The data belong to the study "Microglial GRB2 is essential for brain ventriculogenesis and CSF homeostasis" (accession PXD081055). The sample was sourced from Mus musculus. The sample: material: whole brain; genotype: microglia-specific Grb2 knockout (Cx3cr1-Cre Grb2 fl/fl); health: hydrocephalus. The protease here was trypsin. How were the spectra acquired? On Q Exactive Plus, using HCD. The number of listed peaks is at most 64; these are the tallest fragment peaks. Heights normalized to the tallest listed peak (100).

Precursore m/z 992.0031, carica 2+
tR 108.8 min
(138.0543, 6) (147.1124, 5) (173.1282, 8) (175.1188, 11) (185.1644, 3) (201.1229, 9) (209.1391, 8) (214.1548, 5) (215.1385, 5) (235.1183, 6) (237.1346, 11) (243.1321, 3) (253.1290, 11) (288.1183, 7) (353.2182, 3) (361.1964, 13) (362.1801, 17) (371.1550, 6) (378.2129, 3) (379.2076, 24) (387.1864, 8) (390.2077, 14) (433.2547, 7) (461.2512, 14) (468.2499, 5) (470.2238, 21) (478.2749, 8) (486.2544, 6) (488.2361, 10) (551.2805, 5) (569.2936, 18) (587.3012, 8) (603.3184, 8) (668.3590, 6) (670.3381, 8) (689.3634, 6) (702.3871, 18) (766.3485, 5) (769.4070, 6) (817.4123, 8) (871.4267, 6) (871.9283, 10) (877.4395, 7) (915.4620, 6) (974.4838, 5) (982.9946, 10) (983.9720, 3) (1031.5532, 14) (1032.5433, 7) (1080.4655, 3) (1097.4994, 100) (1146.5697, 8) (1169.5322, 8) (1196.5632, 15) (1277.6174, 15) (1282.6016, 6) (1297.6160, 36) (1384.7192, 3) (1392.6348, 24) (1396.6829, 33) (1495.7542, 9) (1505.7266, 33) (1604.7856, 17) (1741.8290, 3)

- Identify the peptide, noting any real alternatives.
  QIHVIDMDTIDVSNLNR (confidence 99%)

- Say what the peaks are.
  y1 175.1188, y5 603.3184, y6 702.3871, y7 817.4123, y9 1031.5532, y10 1146.5697, y11 1277.6174, y12 1392.6348, y13 1505.7266, y14 1604.7856, y15++ 871.4267, b3 379.2076, b4 478.2749, b3-H2O 361.1964, b3-NH3 362.1801, b4-NH3 461.2512, b6-NH3 689.3634, a2 214.1548, p-H2O++ 982.9946, y15++ M+1 871.9283

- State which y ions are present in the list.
  y1, y5, y6, y7, y9, y10, y11, y12, y13, y14 and y15.

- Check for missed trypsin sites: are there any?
  No, none.

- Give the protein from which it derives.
  NEDD8-activating enzyme E1 catalytic subunit (Uba3, Q8C878), residues 95 to 111.

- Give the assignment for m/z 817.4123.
  m/z 817.4123: y7, the last 7 residues (DVSNLNR), charge 1+.